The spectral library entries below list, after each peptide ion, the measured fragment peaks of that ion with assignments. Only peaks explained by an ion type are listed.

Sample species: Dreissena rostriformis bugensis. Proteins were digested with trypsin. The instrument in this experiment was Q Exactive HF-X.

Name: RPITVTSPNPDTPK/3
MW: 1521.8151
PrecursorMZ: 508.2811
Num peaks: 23
129.102 100 y(1)-H2O
130.086 25 y(1)-NH3
147.113 43 y(1)
175.119 37 b(3)-H2O²⁺
226.155 10 y(2)-H2O
244.166 35 y(2)
314.134 10 internal-PDT
345.215 14 y(3)
369.223 23 b(7)-H2O²⁺
384.697 18 y(7)²⁺
450.279 11 b(4)-H2O
468.294 48 b(4)
539.279 13 y(5)-H2O
557.293 70 y(5)
567.363 30 b(5)
650.402 24 b(6)-H2O
653.327 15 y(6)-H2O
668.414 12 b(6)
671.332 18 y(6)
727.445 23 a(7)
737.432 15 b(7)-H2O
755.446 33 b(7)
768.386 32 y(7)
Probability correct: 0.99

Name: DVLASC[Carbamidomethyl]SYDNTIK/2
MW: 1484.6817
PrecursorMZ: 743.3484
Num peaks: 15
129.102 78 y(1)-H2O
130.086 22 y(1)-NH3
136.075 50 imm(Y)
147.112 41 y(1)
187.108 80 a(2)
215.103 100 b(2)
328.186 47 b(3)
475.285 20 y(4)
590.310 17 y(5)
685.844 26 y(12)²⁺
753.376 19 y(6)
840.409 33 y(7)
1000.431 28 y(8)
1087.469 50 y(9)
1158.511 39 y(10)
Probability correct: 0.99

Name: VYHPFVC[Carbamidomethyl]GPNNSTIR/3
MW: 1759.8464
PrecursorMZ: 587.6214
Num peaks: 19
110.071 81 imm(H)
120.081 25 imm(F)
133.043 45 imm(C(cam))
136.076 46 imm(Y)
175.119 78 y(1)
245.129 24 b(2)-H2O
389.252 26 y(3)
400.197 100 b(3)
401.211 35 y(7)²⁺
476.285 43 y(4)
590.325 52 y(5)
644.320 45 b(5)
687.344 26 y(6)-NH3
704.367 46 y(6)
743.388 31 b(6)
784.398 30 y(7)-NH3
801.418 45 y(7)
841.415 30 y(8)-NH3
858.447 48 y(8)
Probability correct: 0.99

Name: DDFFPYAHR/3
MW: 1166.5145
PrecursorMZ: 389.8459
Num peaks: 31
110.072 5 imm(H)
112.087 2 imm(R-NH3)
120.081 100 imm(F)
136.076 17 imm(Y)
158.093 3 y(1)-NH3
175.120 24 y(1)
181.110 1 internal-AH-CO
203.067 15 a(2)
209.104 4 internal-AH
217.134 3 internal-FP-CO
231.061 9 b(2)
233.129 17 internal-PY-CO
235.108 10 internal-YA
245.129 2 internal-FP
261.124 5 internal-PY
263.104 2 internal-DF
273.643 1 y(4)²⁺
295.151 6 y(2)-NH3
312.179 8 y(2)
322.170 32 y(5)²⁺
366.189 4 y(3)-NH3
372.170 2 internal-YAH
378.131 1 b(3)
383.216 34 y(3)
395.706 2 y(6)²⁺
469.223 2 internal-PYAH
529.255 3 y(4)-NH3
546.279 46 y(4)
626.309 3 y(5)-NH3
643.332 43 y(5)
790.402 2 y(6)
Probability correct: 0.99

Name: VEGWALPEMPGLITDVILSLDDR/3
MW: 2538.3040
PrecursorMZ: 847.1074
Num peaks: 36
155.081 10 internal-PG
159.092 13 imm(W)
175.119 37 y(1)
201.123 10 a(2)
217.081 6 internal-TD
227.103 30 internal-PE
229.118 10 b(2)
268.165 24 internal-PGL
286.138 10 b(3)
290.146 59 y(2)
315.145 17 internal-GWA
358.144 18 internal-PEM
373.152 9 internal-EGW
381.249 12 internal-PGLI
388.146 6 y(3)-NH3
405.172 13 y(3)
429.232 8 internal-ITDV
512.218 7 internal-PEMPG
515.259 7 a(5)
518.257 22 y(4)
543.257 11 b(5)
605.288 100 y(5)
625.299 20 internal-PEMPGL
628.346 24 a(6)
656.341 42 b(6)
718.372 78 y(6)
831.456 73 y(7)
930.529 31 y(8)
1013.475 15 b(9)
1045.548 30 y(9)
1146.601 61 y(10)
1167.550 9 b(11)
1259.686 18 y(11)
1280.626 13 b(12)
1429.787 6 y(13)
1526.845 16 y(14)
Probability correct: 0.99

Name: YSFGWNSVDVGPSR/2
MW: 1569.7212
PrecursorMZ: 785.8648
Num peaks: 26
120.081 100 imm(F)
136.075 62 imm(Y)
159.092 44 imm(W)
169.097 7 internal-SV-H2O
175.118 20 y(1)
187.107 6 internal-SV
216.114 6 internal-GW-CO
223.108 17 a(2)
233.093 13 b(2)-H2O
244.108 8 internal-GW
251.102 20 b(2)
359.204 10 y(3)
380.159 12 b(3)-H2O
391.173 7 internal-FGW
399.201 7 y(4)-NH3
416.225 57 y(4)
515.294 70 y(5)
630.321 44 y(6)
729.387 28 y(7)
816.419 46 y(8)
913.437 13 y(9)-NH3
930.464 74 y(9)
1116.544 27 y(10)
1173.560 47 y(11)
1320.632 12 y(12)
1407.668 6 y(13)
Probability correct: 0.99